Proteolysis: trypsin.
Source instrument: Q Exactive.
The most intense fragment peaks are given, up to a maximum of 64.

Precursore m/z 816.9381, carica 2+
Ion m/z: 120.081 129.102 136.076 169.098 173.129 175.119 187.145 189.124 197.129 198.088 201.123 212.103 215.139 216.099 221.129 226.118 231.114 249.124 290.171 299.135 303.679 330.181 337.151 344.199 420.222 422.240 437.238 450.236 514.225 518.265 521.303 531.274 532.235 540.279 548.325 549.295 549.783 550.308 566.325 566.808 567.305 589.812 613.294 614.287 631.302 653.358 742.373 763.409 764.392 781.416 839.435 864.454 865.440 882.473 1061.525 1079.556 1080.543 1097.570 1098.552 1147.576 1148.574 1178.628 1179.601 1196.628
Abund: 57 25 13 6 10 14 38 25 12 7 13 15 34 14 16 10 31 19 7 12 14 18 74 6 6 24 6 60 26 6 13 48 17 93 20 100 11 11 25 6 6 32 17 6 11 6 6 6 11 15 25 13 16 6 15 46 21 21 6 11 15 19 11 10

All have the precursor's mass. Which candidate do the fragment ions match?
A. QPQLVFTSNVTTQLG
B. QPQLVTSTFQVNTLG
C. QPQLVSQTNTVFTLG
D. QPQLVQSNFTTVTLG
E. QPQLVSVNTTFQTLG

Select C (QPQLVSQTNTVFTLG). The number of matched b and y ions is 3 for A, 4 for B, 10 for C, 5 for D and 5 for E.

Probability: 99%
Peak identities:
* 549.295 = b5-NH3
* 337.151 = b3-NH3
* 450.236 = b4-NH3
* 120.081 = imm. F
* 1079.556 = b10-H2O
* 187.145 = TL-CO internal
* 215.139 = TL internal
* 231.114 = FT-H2O internal
* 566.325 = b5
* 189.124 = y2
* 1080.543 = b10-NH3
* 1097.570 = b10
* 548.325 = b5-H2O
* 1178.628 = b11-H2O
* 249.124 = FT internal
* 865.440 = b8-NH3
* 221.129 = FT-CO internal
* 781.416 = b7
* 1148.574 = y11-H2O
* 216.099 = SQ internal
* 201.123 = TV internal
* 864.454 = b8-H2O
* 197.129 = TL-H2O internal
* 1179.601 = b11-NH3
* 764.392 = b7-NH3
* 226.118 = b2
* 173.129 = TV-CO internal
* 1196.628 = b11
* 290.171 = y3
* 198.088 = SQ-H2O internal
* 437.238 = y4
* 882.473 = b8
* 653.358 = b6
* 763.409 = b7-H2O